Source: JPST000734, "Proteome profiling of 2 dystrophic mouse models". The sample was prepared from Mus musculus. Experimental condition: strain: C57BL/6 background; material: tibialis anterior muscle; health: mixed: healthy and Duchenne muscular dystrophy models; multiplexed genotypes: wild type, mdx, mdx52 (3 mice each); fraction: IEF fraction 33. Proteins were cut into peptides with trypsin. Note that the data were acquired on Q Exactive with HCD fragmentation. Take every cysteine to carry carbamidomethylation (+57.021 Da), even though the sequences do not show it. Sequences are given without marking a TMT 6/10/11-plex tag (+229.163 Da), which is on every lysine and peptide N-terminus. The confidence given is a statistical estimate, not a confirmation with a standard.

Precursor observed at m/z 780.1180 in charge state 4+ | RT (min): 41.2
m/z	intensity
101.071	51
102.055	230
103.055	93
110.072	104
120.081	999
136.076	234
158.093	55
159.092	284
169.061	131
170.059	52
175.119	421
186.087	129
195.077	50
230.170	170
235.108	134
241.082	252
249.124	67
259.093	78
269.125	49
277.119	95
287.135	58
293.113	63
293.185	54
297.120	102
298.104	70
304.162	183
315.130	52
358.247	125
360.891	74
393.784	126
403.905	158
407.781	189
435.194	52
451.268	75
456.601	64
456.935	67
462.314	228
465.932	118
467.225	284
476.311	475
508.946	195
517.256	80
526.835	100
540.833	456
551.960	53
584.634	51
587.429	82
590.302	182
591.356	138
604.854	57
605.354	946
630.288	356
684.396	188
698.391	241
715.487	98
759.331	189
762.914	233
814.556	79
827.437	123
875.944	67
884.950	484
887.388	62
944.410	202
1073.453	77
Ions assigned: imm F at 120.081, b6++ at 605.354, b10++ at 884.950, b4++ at 476.311, b5++ at 540.833, y1 at 175.119, y4 at 630.288, imm W at 159.092, y3 at 467.225, internal-EE-H2O at 241.082, b7++ at 698.391, imm Y at 136.076, b8++ at 762.914, imm E at 102.055, y7 at 944.410, b8+++ at 508.946, b3++ at 407.781, y5 at 759.331, y2 at 304.162, b10+++ at 590.302, intact tag at 230.170, b6+++ at 403.905, internal-GQ at 186.087, b2++ at 358.247, b9++ at 827.437, b7+++ at 465.932, imm H at 110.072, internal-EGQ-H2O at 297.120, b2 at 715.487, internal-FE at 277.119, b1 at 587.429, b3 at 814.556, internal-EE at 259.093, y8 at 1073.453, b5+++ at 360.891, b10-H2O++ at 875.944, internal-FE-CO at 249.124, internal-EY at 293.113, y6 at 887.388, y2-NH3 at 287.135, y1-NH3 at 158.093, b9+++ at 551.960, internal-EGQ at 315.130, y6-H2O++ at 435.194, imm Q at 101.071
Peptide matches:
1. KQVHEEWEEDFEEGQEYYER 0.99
Formula: C133[13C]8H199N31[15N]2O47
Calculated mass: 3116.4405 Da
Intensity explained: 84%
Backbone bonds with an ion: 18 of 19
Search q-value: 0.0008
Source protein: Titin (Ttn, A2ASS6)
Species: Mus musculus
Observed mass: 3116.443 Da
Order not shown by the fragments: F11-E12